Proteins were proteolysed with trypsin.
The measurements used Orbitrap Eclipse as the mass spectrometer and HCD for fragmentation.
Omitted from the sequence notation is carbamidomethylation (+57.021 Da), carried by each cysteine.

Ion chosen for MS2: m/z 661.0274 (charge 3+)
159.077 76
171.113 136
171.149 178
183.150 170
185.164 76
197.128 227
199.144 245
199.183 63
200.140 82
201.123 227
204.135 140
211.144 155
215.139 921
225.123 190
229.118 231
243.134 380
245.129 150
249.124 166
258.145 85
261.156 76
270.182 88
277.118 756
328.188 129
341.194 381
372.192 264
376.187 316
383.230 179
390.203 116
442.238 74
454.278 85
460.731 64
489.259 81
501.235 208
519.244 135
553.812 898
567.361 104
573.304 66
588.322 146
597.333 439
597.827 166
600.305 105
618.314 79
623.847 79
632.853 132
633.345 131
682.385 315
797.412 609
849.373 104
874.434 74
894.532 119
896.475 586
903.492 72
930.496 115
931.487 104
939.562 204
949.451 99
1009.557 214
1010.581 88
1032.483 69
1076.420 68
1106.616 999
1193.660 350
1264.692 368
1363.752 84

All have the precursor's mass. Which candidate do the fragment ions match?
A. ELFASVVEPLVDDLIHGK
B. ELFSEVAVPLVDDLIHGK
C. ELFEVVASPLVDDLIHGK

It is C, ELFEVVASPLVDDLIHGK. Tally of matched b and y ions: 12 for A, 12 for B and 19 for C.

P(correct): 99%
Fragment matches: [(159.077, "AS internal"), (171.113, "VA internal"), (171.149, "VV-28 internal"), (183.150, "PL-28 internal"), (199.144, "VV internal"), (201.123, "EV-28 internal"), (204.135, "y2"), (211.144, "PL internal"), (215.139, "a2"), (225.123, "b2-18"), (229.118, "EV internal"), (243.134, "b2"), (249.124, "FE-28 internal"), (258.145, "VAS internal"), (270.182, "VVA internal"), (277.118, "FE internal"), (328.188, "EVV internal"), (341.194, "y3"), (372.192, "b3-18"), (376.187, "FEV internal"), (390.203, "b3"), (454.278, "y4"), (501.235, "b4-18"), (519.244, "b4"), (553.812, "y10(2+)"), (567.361, "y5"), (588.322, "y11-18(2+)"), (597.333, "y11(2+)"), (600.305, "b5-18"), (618.314, "b5"), (623.847, "y12-18(2+)"), (632.853, "y12(2+)"), (682.385, "y6"), (797.412, "y7"), (896.475, "y8"), (1009.557, "y9"), (1106.616, "y10"), (1193.660, "y11"), (1264.692, "y12"), (1363.752, "y13")]